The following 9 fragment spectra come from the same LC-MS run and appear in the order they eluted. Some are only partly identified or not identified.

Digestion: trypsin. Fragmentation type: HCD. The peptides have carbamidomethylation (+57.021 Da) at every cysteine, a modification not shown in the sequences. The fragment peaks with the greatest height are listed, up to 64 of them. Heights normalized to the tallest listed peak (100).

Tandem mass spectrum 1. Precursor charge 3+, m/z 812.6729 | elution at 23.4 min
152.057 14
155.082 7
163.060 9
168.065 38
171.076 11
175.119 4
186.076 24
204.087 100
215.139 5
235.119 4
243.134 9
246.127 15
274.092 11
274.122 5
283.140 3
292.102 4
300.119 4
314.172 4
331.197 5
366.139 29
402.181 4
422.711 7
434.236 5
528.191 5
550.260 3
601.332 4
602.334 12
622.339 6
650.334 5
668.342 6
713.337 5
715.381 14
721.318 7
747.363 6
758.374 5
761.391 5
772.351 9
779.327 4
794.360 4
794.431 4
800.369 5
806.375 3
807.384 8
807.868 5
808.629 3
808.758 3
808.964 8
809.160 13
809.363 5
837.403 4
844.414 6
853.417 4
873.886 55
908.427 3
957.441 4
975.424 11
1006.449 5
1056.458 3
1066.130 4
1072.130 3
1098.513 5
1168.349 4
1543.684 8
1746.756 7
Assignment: CIQANYSLM(+15.99)ENGK plus an N-glycan near 892 Da; its composition is open
Confidence: 0.90
Ions assigned:
152.057 14 ?
155.082 7 ?
163.060 9 ?
168.065 38 HexNAc-2H2O
171.076 11 ?
175.119 4 ?
186.076 24 HexNAc-H2O
204.087 100 HexNAc
215.139 5 ?
235.119 4 ?
243.134 9 ?
246.127 15 a(2)
274.092 11 ?
274.122 5 b(2)
283.140 3 ?
292.102 4 ?
300.119 4 ?
314.172 4 ?
331.197 5 ?
366.139 29 HexHexNAc
402.181 4 b(3)
422.711 7 ?
434.236 5 ?
528.191 5 Hex2HexNAc
550.260 3 ?
601.332 4 ?
602.334 12 ?
622.339 6 ?
650.334 5 ?
668.342 6 ?
713.337 5 ?
715.381 14 ?
721.318 7 ?
747.363 6 ?
758.374 5 ?
761.391 5 ?
772.351 9 Y0++
779.327 4 ?
794.360 4 y(7)
794.431 4 ?
800.369 5 ?
806.375 3 ?
807.384 8 ?
807.868 5 ?
808.629 3 ?
808.758 3 ?
808.964 8 ?
809.160 13 ?
809.363 5 ?
837.403 4 ?
844.414 6 ?
853.417 4 ?
873.886 55 Y1++
908.427 3 ?
957.441 4 y(8)
975.424 11 Y2++
1006.449 5 ?
1056.458 3 Y3++
1066.130 4 ?
1072.130 3 ?
1098.513 5 ?
1168.349 4 ?
1543.684 8 Y0
1746.756 7 Y1

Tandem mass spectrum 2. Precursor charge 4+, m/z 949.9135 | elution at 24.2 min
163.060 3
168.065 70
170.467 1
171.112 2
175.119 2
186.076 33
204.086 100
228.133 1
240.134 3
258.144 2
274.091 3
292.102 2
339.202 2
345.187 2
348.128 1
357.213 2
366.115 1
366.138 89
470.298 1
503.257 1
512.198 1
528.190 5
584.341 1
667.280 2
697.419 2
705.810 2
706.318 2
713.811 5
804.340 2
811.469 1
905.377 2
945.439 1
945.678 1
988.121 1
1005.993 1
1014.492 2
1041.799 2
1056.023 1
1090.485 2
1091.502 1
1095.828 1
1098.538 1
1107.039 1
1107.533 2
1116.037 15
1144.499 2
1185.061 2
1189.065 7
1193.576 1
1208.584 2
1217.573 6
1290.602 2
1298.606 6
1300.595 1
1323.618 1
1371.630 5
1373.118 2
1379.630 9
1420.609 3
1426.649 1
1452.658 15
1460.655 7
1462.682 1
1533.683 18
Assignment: VASVININPNTTHSTGSCR carrying about 1769 Da of N-glycan of unsettled composition
Confidence: 0.90
Ions assigned:
163.060 3 ?
168.065 70 HexNAc-2H2O
170.467 1 ?
171.112 2 b(2)
175.119 2 y(1)
186.076 33 HexNAc-H2O
204.086 100 HexNAc
228.133 1 int IN
240.134 3 b(3)-H2O
258.144 2 b(3)
274.091 3 ?
292.102 2 ?
339.202 2 b(4)-H2O
345.187 2 ?
348.128 1 ?
357.213 2 b(4)
366.115 1 ?
366.138 89 HexHexNAc
470.298 1 b(5)
503.257 1 ?
512.198 1 HexHexNAcFuc
528.190 5 Hex2HexNAc
584.341 1 b(6)
667.280 2 y(6)
697.419 2 b(7)
705.810 2 ?
706.318 2 ?
713.811 5 ?
804.340 2 y(7)
811.469 1 b(8)
905.377 2 y(8)
945.439 1 ?
945.678 1 ?
988.121 1 ?
1005.993 1 ?
1014.492 2 Y0++
1041.799 2 ?
1056.023 1 ?
1090.485 2 ?
1091.502 1 ?
1095.828 1 ?
1098.538 1 ?
1107.039 1 ?
1107.533 2 ?
1116.037 15 Y1++
1144.499 2 ?
1185.061 2 ?
1189.065 7 Y1+Fuc++
1193.576 1 ?
1208.584 2 ?
1217.573 6 Y2++
1290.602 2 Y2+Fuc++
1298.606 6 Y3++
1300.595 1 ?
1323.618 1 ?
1371.630 5 ?
1373.118 2 ?
1379.630 9 Y4++
1420.609 3 ?
1426.649 1 y(13)-H2O
1452.658 15 ?
1460.655 7 Y5++
1462.682 1 ?
1533.683 18 ?

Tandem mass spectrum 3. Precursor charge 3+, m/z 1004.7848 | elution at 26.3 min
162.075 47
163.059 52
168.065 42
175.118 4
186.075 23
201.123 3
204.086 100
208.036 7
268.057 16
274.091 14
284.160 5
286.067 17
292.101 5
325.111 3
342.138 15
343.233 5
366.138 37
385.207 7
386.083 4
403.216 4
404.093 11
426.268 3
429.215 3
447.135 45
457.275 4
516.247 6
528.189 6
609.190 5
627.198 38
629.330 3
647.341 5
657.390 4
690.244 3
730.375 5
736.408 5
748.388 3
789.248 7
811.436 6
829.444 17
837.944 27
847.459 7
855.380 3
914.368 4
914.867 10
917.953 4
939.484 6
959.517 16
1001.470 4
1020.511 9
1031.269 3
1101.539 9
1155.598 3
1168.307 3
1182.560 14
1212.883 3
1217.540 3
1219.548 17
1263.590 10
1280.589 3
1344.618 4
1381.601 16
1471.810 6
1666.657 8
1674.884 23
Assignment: LSQGNTTLSINPVK with an N-glycan of about 1541 Da, composition not settled
Confidence: 0.90
Ions assigned:
162.075 47 ?
163.059 52 ?
168.065 42 HexNAc-2H2O
175.118 4 ?
186.075 23 HexNAc-H2O
201.123 3 b(2)
204.086 100 HexNAc
208.036 7 ?
268.057 16 ?
274.091 14 ?
284.160 5 ?
286.067 17 ?
292.101 5 ?
325.111 3 ?
342.138 15 ?
343.233 5 y(3)
366.138 37 HexHexNAc
385.207 7 ?
386.083 4 ?
403.216 4 int TTLS
404.093 11 ?
426.268 3 ?
429.215 3 ?
447.135 45 ?
457.275 4 y(4)
516.247 6 ?
528.189 6 Hex2HexNAc
609.190 5 ?
627.198 38 ?
629.330 3 ?
647.341 5 ?
657.390 4 y(6)
690.244 3 ?
730.375 5 ?
736.408 5 Y0++
748.388 3 ?
789.248 7 ?
811.436 6 ?
829.444 17 ?
837.944 27 Y1++
847.459 7 ?
855.380 3 ?
914.368 4 ?
914.867 10 ?
917.953 4 ?
939.484 6 Y2++
959.517 16 ?
1001.470 4 ?
1020.511 9 Y3++
1031.269 3 ?
1101.539 9 Y4++
1155.598 3 ?
1168.307 3 ?
1182.560 14 Y5++
1212.883 3 ?
1217.540 3 ?
1219.548 17 ?
1263.590 10 ?
1280.589 3 ?
1344.618 4 ?
1381.601 16 ?
1471.810 6 Y0
1666.657 8 ?
1674.884 23 Y1

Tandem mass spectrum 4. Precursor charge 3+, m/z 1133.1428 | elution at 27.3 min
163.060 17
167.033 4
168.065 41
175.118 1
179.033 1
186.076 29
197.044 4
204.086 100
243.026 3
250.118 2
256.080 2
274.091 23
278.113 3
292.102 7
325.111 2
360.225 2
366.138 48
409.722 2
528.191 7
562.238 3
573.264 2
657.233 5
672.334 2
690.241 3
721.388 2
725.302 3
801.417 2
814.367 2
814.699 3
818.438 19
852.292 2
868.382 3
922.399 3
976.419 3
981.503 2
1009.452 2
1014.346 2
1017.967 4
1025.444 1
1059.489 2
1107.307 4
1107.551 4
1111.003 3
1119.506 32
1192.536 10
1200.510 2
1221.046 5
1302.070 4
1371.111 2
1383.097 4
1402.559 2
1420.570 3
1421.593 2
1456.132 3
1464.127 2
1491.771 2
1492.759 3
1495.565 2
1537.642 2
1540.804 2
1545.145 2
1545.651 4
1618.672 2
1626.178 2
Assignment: NYFHYNQSYPPTYNVK plus an N-glycan near 1362 Da; its composition is open
Confidence: 0.90
Ions assigned:
163.060 17 ?
167.033 4 ?
168.065 41 HexNAc-2H2O
175.118 1 ?
179.033 1 ?
186.076 29 HexNAc-H2O
197.044 4 ?
204.086 100 HexNAc
243.026 3 ?
250.118 2 a(2)
256.080 2 ?
274.091 23 ?
278.113 3 b(2)
292.102 7 ?
325.111 2 ?
360.225 2 y(3)
366.138 48 HexHexNAc
409.722 2 y(7)++
528.191 7 Hex2HexNAc
562.238 3 b(4)
573.264 2 int PPTYN
657.233 5 ?
672.334 2 int PPTYNV
690.241 3 ?
721.388 2 y(6)
725.302 3 b(5)
801.417 2 y(7)-NH3
814.367 2 Y2+++
814.699 3 Y2+++ 13C
818.438 19 y(7)
852.292 2 ?
868.382 3 Y3+++
922.399 3 Y4+++
976.419 3 Y5+++
981.503 2 y(8)
1009.452 2 ?
1014.346 2 ?
1017.967 4 Y0++
1025.444 1 ?
1059.489 2 ?
1107.307 4 ?
1107.551 4 ?
1111.003 3 ?
1119.506 32 Y1++
1192.536 10 Y1+Fuc++
1200.510 2 ?
1221.046 5 Y2++
1302.070 4 Y3++
1371.111 2 ?
1383.097 4 Y4++
1402.559 2 ?
1420.570 3 ?
1421.593 2 ?
1456.132 3 ?
1464.127 2 Y5++
1491.771 2 ?
1492.759 3 ?
1495.565 2 ?
1537.642 2 ?
1540.804 2 ?
1545.145 2 ?
1545.651 4 ?
1618.672 2 ?
1626.178 2 ?

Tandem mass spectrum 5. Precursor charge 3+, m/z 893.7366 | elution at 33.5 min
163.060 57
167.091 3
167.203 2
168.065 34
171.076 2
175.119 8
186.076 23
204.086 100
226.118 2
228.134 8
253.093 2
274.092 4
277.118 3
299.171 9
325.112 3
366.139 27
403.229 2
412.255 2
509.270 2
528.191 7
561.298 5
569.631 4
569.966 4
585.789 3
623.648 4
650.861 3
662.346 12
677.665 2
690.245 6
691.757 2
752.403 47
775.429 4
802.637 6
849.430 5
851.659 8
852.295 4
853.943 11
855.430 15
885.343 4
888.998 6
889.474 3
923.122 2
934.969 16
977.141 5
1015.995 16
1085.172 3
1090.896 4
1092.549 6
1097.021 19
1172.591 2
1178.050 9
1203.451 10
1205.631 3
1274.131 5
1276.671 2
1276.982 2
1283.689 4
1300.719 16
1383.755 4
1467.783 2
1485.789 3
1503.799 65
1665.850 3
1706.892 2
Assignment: LNAINITSALDR with an N-glycan of about 1378 Da, composition not settled
Confidence: 0.90
Ions assigned:
163.060 57 ?
167.091 3 ?
167.203 2 ?
168.065 34 HexNAc-2H2O
171.076 2 ?
175.119 8 y(1)
186.076 23 HexNAc-H2O
204.086 100 HexNAc
226.118 2 ?
228.134 8 b(2)
253.093 2 ?
274.092 4 ?
277.118 3 ?
299.171 9 b(3)
325.112 3 ?
366.139 27 HexHexNAc
403.229 2 y(3)
412.255 2 b(4)
509.270 2 b(5)-NH3
528.191 7 Hex2HexNAc
561.298 5 y(5)
569.631 4 Y2+++
569.966 4 Y2+++ 13C
585.789 3 ?
623.648 4 Y3+++
650.861 3 Y0++
662.346 12 y(6)
677.665 2 Y4+++
690.245 6 ?
691.757 2 ?
752.403 47 Y1++
775.429 4 y(7)
802.637 6 ?
849.430 5 ?
851.659 8 ?
852.295 4 ?
853.943 11 Y2++
855.430 15 ?
885.343 4 ?
888.998 6 ?
889.474 3 y(8)
923.122 2 ?
934.969 16 Y3++
977.141 5 ?
1015.995 16 Y4++
1085.172 3 ?
1090.896 4 ?
1092.549 6 ?
1097.021 19 Y5++
1172.591 2 ?
1178.050 9 ?
1203.451 10 ?
1205.631 3 ?
1274.131 5 ?
1276.671 2 ?
1276.982 2 ?
1283.689 4 ?
1300.719 16 Y0
1383.755 4 ?
1467.783 2 ?
1485.789 3 ?
1503.799 65 Y1
1665.850 3 ?
1706.892 2 Y2

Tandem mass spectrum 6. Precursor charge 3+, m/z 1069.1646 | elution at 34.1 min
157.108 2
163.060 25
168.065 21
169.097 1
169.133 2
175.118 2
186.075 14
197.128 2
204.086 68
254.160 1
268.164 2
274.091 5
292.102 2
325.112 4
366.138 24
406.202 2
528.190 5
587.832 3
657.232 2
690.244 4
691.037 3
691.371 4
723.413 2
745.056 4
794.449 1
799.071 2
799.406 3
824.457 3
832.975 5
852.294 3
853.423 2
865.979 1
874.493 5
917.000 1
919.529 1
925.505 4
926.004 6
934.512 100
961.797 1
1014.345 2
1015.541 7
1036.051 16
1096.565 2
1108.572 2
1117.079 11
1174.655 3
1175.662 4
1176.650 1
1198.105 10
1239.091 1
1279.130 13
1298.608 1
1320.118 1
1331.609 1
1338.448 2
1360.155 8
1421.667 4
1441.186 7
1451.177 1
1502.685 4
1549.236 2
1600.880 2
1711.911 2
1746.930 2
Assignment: RPPLAELAALNLSGSR carrying about 1541 Da of N-glycan of unsettled composition
Confidence: 0.90
Ions assigned:
157.108 2 y(1)-H2O
163.060 25 ?
168.065 21 HexNAc-2H2O
169.097 1 ?
169.133 2 ?
175.118 2 y(1)
186.075 14 HexNAc-H2O
197.128 2 ?
204.086 68 HexNAc
254.160 1 b(2)
268.164 2 ?
274.091 5 ?
292.102 2 ?
325.112 4 ?
366.138 24 HexHexNAc
406.202 2 y(4)
528.190 5 Hex2HexNAc
587.832 3 ?
657.232 2 ?
690.244 4 ?
691.037 3 Y2+++
691.371 4 Y2+++ 13C
723.413 2 ?
745.056 4 Y3+++
794.449 1 ?
799.071 2 Y4+++
799.406 3 Y4+++ 13C
824.457 3 ?
832.975 5 Y0++
852.294 3 ?
853.423 2 ?
865.979 1 ?
874.493 5 ?
917.000 1 ?
919.529 1 b(9)
925.505 4 ?
926.004 6 ?
934.512 100 Y1++
961.797 1 ?
1014.345 2 ?
1015.541 7 ?
1036.051 16 Y2++
1096.565 2 ?
1108.572 2 ?
1117.079 11 Y3++
1174.655 3 ?
1175.662 4 ?
1176.650 1 ?
1198.105 10 Y4++
1239.091 1 ?
1279.130 13 Y5++
1298.608 1 ?
1320.118 1 ?
1331.609 1 ?
1338.448 2 ?
1360.155 8 ?
1421.667 4 ?
1441.186 7 ?
1451.177 1 ?
1502.685 4 ?
1549.236 2 ?
1600.880 2 ?
1711.911 2 ?
1746.930 2 ?

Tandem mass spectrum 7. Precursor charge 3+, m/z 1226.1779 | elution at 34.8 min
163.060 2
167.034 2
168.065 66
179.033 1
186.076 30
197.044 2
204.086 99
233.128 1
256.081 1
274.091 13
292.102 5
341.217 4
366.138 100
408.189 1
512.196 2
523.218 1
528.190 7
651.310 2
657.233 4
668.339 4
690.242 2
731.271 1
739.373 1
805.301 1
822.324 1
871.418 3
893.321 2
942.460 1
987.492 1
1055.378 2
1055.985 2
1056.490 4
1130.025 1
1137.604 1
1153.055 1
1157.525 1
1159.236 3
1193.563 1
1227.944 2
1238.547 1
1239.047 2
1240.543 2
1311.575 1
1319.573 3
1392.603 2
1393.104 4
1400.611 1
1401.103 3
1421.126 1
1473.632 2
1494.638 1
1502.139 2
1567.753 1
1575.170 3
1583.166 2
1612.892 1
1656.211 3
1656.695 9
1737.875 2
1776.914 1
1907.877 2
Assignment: SLDNDNYVFTAPYFNK plus an N-glycan near 1769 Da; its composition is open
Confidence: 0.90
Ions assigned:
163.060 2 ?
167.034 2 ?
168.065 66 HexNAc-2H2O
179.033 1 ?
186.076 30 HexNAc-H2O
197.044 2 ?
204.086 99 HexNAc
233.128 1 ?
256.081 1 ?
274.091 13 ?
292.102 5 ?
341.217 4 ?
366.138 100 HexHexNAc
408.189 1 int PYF
512.196 2 HexHexNAcFuc
523.218 1 ?
528.190 7 Hex2HexNAc
651.310 2 y(5)-NH3
657.233 4 ?
668.339 4 y(5)
690.242 2 ?
731.271 1 ?
739.373 1 y(6)
805.301 1 b(7)-NH3
822.324 1 b(7)
871.418 3 ?
893.321 2 ?
942.460 1 ?
987.492 1 y(8)
1055.378 2 ?
1055.985 2 Y1++
1056.490 4 Y1++ 13C
1130.025 1 ?
1137.604 1 ?
1153.055 1 ?
1157.525 1 Y2++
1159.236 3 ?
1193.563 1 ?
1227.944 2 ?
1238.547 1 Y3++
1239.047 2 Y3++ 13C
1240.543 2 b(11)
1311.575 1 ?
1319.573 3 ?
1392.603 2 ?
1393.104 4 ?
1400.611 1 Y5++
1401.103 3 Y5++ 13C
1421.126 1 ?
1473.632 2 ?
1494.638 1 ?
1502.139 2 ?
1567.753 1 ?
1575.170 3 ?
1583.166 2 ?
1612.892 1 ?
1656.211 3 ?
1656.695 9 ?
1737.875 2 ?
1776.914 1 ?
1907.877 2 Y0

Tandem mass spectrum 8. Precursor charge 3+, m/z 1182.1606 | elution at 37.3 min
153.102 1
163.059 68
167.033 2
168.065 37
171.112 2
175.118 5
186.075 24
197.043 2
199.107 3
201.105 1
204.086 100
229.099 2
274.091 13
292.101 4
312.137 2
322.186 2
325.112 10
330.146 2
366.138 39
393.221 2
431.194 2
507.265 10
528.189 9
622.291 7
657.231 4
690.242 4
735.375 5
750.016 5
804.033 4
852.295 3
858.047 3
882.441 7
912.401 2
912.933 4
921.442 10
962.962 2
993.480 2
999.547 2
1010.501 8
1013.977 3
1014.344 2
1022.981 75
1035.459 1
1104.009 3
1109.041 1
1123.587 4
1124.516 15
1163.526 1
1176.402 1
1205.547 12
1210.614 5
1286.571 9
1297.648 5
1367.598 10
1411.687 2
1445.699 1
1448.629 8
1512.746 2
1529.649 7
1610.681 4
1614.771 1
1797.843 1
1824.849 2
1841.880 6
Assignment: TPMTNSSIQFLDNAFR carrying about 1703 Da of N-glycan of unsettled composition
Confidence: 0.90
Ions assigned:
153.102 1 ?
163.059 68 ?
167.033 2 ?
168.065 37 HexNAc-2H2O
171.112 2 a(2)
175.118 5 y(1)
186.075 24 HexNAc-H2O
197.043 2 ?
199.107 3 b(2)
201.105 1 int PM-CO
204.086 100 HexNAc
229.099 2 int PM
274.091 13 ?
292.101 4 ?
312.137 2 b(3)-H2O
322.186 2 y(2)
325.112 10 ?
330.146 2 b(3)
366.138 39 HexHexNAc
393.221 2 y(3)
431.194 2 b(4)
507.265 10 y(4)
528.189 9 Hex2HexNAc
622.291 7 y(5)
657.231 4 ?
690.242 4 ?
735.375 5 y(6)
750.016 5 Y2+++
804.033 4 Y3+++
852.295 3 ?
858.047 3 Y4+++
882.441 7 y(7)
912.401 2 ?
912.933 4 ?
921.442 10 Y0++
962.962 2 ?
993.480 2 y(8)-NH3
999.547 2 ?
1010.501 8 y(8)
1013.977 3 ?
1014.344 2 ?
1022.981 75 Y1++
1035.459 1 ?
1104.009 3 ?
1109.041 1 ?
1123.587 4 y(9)
1124.516 15 Y2++
1163.526 1 ?
1176.402 1 ?
1205.547 12 Y3++
1210.614 5 y(10)
1286.571 9 Y4++
1297.648 5 y(11)
1367.598 10 Y5++
1411.687 2 y(12)
1445.699 1 ?
1448.629 8 ?
1512.746 2 y(13)
1529.649 7 ?
1610.681 4 ?
1614.771 1 ?
1797.843 1 ?
1824.849 2 ?
1841.880 6 Y0

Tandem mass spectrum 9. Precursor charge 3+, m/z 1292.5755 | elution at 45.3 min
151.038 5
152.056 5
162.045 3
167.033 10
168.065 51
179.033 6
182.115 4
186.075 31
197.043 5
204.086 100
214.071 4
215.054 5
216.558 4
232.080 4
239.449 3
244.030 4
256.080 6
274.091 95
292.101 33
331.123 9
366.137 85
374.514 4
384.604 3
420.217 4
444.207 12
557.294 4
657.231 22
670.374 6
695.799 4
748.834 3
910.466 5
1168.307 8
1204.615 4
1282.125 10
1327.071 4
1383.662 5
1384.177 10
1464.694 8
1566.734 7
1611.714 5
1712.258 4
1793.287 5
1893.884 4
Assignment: not identified